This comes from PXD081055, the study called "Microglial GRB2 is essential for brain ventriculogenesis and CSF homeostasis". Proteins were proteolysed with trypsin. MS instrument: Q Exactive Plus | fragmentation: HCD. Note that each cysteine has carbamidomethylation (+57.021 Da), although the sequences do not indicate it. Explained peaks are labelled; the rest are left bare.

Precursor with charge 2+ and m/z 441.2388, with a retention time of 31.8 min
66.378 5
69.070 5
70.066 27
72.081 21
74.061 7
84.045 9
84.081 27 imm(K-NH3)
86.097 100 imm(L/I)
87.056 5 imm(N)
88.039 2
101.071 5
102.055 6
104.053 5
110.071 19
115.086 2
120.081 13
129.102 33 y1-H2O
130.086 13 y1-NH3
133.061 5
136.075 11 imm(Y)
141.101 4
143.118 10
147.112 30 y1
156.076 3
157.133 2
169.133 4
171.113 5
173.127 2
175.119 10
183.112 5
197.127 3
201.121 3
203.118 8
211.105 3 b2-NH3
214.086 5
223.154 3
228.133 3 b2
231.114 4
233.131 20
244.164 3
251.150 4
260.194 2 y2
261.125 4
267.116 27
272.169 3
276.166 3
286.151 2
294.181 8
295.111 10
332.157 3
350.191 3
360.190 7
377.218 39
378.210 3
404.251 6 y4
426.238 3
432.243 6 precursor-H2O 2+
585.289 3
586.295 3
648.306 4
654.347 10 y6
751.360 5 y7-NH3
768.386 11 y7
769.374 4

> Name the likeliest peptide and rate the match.
INSYSGIK - 99%